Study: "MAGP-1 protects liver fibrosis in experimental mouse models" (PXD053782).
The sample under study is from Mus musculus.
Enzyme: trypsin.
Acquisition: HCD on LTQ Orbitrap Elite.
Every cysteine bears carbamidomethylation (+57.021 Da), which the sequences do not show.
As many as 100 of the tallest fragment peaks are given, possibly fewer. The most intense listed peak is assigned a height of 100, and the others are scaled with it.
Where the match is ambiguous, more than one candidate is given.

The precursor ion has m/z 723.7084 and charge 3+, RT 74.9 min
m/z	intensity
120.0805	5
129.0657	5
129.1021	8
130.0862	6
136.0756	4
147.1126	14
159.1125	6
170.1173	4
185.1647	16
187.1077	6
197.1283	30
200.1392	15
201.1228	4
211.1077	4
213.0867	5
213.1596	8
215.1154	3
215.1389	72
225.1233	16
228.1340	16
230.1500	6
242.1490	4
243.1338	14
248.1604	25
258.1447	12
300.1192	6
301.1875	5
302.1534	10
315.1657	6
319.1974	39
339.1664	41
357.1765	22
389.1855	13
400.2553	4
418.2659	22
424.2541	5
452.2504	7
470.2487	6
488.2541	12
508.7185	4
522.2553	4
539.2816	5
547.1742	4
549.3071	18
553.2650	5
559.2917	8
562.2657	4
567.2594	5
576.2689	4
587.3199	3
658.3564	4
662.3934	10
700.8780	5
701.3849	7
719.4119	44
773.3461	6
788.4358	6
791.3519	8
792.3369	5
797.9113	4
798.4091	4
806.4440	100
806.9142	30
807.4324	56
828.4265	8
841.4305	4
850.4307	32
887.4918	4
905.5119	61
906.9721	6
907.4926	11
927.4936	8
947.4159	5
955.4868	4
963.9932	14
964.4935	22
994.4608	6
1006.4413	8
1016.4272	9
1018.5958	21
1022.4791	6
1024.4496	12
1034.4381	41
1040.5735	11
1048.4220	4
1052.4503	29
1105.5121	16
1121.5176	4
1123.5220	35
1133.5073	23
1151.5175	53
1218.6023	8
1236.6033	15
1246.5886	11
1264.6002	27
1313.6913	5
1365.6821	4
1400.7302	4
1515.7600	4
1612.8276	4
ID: no reliable match
Observed mass: 2168.103 Da